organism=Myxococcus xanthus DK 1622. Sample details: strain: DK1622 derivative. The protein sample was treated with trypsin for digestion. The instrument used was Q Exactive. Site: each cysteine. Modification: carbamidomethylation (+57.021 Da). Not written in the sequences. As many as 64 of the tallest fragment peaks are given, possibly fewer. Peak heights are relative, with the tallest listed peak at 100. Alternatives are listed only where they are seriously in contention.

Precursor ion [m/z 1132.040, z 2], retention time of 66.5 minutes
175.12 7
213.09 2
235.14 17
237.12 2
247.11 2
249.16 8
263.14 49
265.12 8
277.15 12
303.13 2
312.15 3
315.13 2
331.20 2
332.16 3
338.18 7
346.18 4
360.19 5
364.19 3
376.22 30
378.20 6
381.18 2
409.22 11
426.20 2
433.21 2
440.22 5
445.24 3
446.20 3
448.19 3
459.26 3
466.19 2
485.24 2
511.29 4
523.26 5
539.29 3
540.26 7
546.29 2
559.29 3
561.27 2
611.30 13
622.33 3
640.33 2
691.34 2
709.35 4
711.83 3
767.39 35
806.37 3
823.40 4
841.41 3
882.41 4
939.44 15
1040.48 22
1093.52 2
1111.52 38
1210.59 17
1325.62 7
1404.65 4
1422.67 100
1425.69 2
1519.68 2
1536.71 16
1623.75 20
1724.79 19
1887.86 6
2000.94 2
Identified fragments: 175.12 [y1 +R], 338.18 [y2 +Y], 409.22 [y3 +A], 540.26 [y4 +M], 611.30 [y5 +A], 767.39 [y7 +GV], 882.41 [y8 +D], 939.44 [y9 +G], 1040.48 [y10 +T], 1111.52 [y11 +A], 1210.59 [y12 +V], 1325.62 [y13 +D], 1422.67 [y14 +P], 711.83 [y14²⁺], 1536.71 [y15 +N], 1623.75 [y16 +S], 1724.79 [y17 +T], 1887.86 [y18 +Y], 2000.94 [y19 +L], 263.14 [b2 +VY], 376.22 [b3 +L], 539.29 [b4 +Y], 640.33 [b5 +T], 841.41 [b7 +SN], 1093.52 [y11-H2O], 1404.65 [y14-H2O], 1519.68 [y15-NH3], 622.33 [b5-H2O], 709.35 [b6-H2O], 823.40 [b7-H2O], 235.14 [a2], 511.29 [a4], 213.09 [int. PD], 237.12 [int. YT-CO], 247.11 [int. YT-H2O], 249.16 [int. YL-CO], 265.12 [int. YT], 277.15 [int. YL], 303.13 [int. TSN], 312.15 [int. PDV], 360.19 [int. LYT-H2O], 378.20 [int. LYT], 426.20 [int. NPDV], 440.22 [int. YLY], 466.19 [int. YTSN]
Proposed sequence: VYLYTSNPDVATGDGVAMAYR
Estimated confidence: very strong
Other possibilities: none in contention
Calculated monoisotopic mass: 2262.0627 Da | Bond coverage: 18 of 20 | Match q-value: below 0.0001 | Protein's organism: Myxococcus xanthus | Residues whose order the peaks leave open: V1-Y2, G15-V16